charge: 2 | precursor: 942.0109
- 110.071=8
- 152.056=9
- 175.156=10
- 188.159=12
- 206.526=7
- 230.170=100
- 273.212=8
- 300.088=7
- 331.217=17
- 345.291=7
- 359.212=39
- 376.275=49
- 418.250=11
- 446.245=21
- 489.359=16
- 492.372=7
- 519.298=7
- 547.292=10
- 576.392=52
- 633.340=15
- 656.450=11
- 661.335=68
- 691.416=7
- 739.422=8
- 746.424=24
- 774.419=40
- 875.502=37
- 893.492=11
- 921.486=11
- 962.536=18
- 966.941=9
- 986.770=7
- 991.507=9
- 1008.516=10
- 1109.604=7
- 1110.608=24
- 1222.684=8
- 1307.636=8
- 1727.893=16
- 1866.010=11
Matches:
- [+229.1629]-ESTNIFSPSDSLK[+229.1629] (0.99)
Mods: a TMT 6/10/11-plex tag on the N-terminus and a TMT 6/10/11-plex tag on K13 | Monoisotopic mass: 1882.0090 Da | Precursor error: -0.9 ppm | Explained intensity: 77% | Backbone bonds with an ion: 11 of 12 | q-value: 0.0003 | Protein: Ataxin-10 (Atxn10, P28658) | Residues: 346-358 | Observed mass: 1882.007 Da | Order not shown by the fragments: P8-S9
Ion assignments: 230.17 is intact tag, 331.22 is a1, 359.21 is b1, 376.28 is y1, 418.25 is a2, 446.25 is b2, 489.36 is y2, 519.30 is a3, 547.29 is b3, 576.39 is y3, 633.34 is a4, 661.34 is b4, 691.42 is y4, 746.42 is a5, 774.42 is b5, 875.50 is y6, 893.49 is a6, 921.49 is b6, 962.54 is y7, 1008.52 is b7, 1109.60 is y8, 1222.68 is y9, 1307.64 is b10

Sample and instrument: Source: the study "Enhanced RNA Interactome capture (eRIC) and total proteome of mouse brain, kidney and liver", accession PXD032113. The material is from Mus musculus. Recorded for this sample: strain: C57BL/6J; genotype: wild type. Protein digestion was performed with trypsin. The peptides were measured on Orbitrap Fusion Lumos.